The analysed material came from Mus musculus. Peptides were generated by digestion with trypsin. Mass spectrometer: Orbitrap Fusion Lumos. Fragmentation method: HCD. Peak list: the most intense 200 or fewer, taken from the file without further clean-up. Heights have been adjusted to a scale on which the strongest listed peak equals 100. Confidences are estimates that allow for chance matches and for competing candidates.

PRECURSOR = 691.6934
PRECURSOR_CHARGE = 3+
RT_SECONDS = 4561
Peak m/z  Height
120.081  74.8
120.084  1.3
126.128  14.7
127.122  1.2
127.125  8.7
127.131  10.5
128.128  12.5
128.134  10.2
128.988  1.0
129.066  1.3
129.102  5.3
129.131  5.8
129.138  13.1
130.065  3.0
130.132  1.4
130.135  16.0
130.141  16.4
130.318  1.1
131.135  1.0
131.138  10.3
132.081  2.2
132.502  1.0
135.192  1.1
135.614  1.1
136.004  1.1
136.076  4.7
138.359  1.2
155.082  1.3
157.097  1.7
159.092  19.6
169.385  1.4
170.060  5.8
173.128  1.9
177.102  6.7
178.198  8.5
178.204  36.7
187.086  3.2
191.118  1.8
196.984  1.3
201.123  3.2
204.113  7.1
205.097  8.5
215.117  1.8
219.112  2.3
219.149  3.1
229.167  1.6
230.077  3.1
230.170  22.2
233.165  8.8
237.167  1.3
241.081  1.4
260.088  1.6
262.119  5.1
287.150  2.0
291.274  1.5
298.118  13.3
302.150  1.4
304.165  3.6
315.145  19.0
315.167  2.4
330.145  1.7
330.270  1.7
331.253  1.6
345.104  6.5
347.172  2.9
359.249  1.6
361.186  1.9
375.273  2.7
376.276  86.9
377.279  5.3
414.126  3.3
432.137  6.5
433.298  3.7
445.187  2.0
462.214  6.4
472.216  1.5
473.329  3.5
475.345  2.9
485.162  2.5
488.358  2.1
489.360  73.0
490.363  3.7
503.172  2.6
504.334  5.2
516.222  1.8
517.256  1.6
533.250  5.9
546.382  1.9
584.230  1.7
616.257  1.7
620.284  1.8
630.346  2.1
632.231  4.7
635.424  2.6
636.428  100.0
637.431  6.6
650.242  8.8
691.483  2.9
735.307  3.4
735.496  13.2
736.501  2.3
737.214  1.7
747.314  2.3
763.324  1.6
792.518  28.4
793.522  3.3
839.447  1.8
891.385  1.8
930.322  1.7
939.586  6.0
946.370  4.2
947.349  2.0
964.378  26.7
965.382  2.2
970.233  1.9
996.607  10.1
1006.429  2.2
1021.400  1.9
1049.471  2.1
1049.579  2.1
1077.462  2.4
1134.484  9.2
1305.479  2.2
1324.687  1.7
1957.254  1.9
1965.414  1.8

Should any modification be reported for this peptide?
Yes, it is modified: a TMT 6/10/11-plex tag on K17.

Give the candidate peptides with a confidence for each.
WQFASDGGDIGFGVFLK(tmt) - 0.99

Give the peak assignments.
376.276	y1
489.360	y2
636.428	y3
735.496	y4
792.518	y5
939.586	y6
996.607	y7
315.145	b2
462.214	b3
533.250	b4
620.284	b5
735.307	b6
964.378	b9
1077.462	b10
1134.484	b11
359.249	y1-NH3
298.118	b2-NH3
445.187	b3-NH3
516.222	b4-NH3
946.370	b9-H2O
947.349	b9-NH3
287.150	a2
1049.471	a10
129.102	internal GV-CO
157.097	internal GV
177.102	internal GF-CO
191.118	internal FA-CO
205.097	internal GF
219.112	internal FA
230.077	internal DGG
260.088	internal SDG
262.119	internal GFG
304.165	internal FGV
345.104	internal DGGD
347.172	internal QFA
361.186	internal GFGV
120.081	immonium F
159.092	immonium W
230.170	tag ion
126.128	reporter
127.122	reporter
127.125	reporter
127.131	reporter
128.128	reporter
128.134	reporter
129.131	reporter
129.138	reporter
130.132	reporter
130.135	reporter
130.141	reporter
131.135	reporter
131.138	reporter
377.279	y1 isotope
490.363	y2 isotope
637.431	y3 isotope
736.501	y4 isotope
793.522	y5 isotope
965.382	b9 isotope

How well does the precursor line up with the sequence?
The m/z calculates to 691.6929, so the error is +0.7 ppm.

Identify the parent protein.
SEC14-like protein 4 (Sec14l4, Q8R0F9), residues 305 to 321.

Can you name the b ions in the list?
b2, b3, b4, b5, b6, b9, b10 and b11.